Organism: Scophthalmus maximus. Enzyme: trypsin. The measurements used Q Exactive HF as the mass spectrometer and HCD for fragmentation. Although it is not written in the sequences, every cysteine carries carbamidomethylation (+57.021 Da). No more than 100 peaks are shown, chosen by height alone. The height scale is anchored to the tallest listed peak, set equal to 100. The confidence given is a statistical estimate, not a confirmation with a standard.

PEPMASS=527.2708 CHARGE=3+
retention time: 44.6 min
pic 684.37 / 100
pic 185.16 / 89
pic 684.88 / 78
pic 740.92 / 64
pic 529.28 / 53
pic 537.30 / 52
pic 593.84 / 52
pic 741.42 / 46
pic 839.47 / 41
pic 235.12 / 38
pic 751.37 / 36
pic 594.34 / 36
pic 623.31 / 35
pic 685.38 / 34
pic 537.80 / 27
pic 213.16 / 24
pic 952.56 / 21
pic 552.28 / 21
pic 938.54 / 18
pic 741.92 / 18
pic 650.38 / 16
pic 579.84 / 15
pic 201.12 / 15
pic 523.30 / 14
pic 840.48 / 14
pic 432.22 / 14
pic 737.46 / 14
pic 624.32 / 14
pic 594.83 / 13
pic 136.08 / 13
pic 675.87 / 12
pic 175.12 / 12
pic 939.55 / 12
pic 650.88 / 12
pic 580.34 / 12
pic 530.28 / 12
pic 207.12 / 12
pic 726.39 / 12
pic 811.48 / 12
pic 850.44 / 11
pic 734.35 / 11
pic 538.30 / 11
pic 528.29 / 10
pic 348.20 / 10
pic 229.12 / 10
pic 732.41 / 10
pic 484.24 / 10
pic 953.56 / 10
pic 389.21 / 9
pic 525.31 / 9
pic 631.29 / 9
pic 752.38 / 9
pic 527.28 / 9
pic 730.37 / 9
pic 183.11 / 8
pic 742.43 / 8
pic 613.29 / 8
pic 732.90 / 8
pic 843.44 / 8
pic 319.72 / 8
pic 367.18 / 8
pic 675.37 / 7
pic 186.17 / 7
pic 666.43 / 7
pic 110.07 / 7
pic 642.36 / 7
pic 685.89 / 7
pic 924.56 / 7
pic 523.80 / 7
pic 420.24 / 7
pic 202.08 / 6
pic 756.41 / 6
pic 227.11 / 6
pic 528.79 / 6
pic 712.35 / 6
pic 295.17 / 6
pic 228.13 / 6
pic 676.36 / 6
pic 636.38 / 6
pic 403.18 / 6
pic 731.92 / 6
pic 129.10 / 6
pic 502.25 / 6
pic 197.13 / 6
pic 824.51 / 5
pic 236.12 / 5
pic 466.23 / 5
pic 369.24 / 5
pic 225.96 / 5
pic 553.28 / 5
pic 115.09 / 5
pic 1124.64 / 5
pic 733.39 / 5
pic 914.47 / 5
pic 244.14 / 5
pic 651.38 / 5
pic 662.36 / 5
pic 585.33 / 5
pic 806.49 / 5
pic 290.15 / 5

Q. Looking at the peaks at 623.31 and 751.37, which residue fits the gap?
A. The gap amounts to 128.06; the matching residue is glutamine (Q) at residue mass 128.06.

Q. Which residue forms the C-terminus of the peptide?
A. Arginine (R)

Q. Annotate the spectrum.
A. 136.08 (Imm-Y), 175.12 (y1+), 201.12 (a2+), 229.12 (b2+), 290.15 (y2+), 367.18 (y6-H2O++), 389.21 (y3+), 403.18 (b4+), 484.24 (b5-H2O+), 502.25 (b5+), 552.28 (y4+), 553.28 (y4+ isotope), 613.29 (b6-H2O+), 623.31 (y5+), 624.32 (y5+ isotope), 631.29 (b6+), 712.35 (b7-H2O+), 730.37 (b7+), 734.35 (y6-NH3+), 751.37 (y6+), 850.44 (y7+)

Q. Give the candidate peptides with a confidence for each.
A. EVSSVEVVQAYVDR
Confidence in the match: 0.99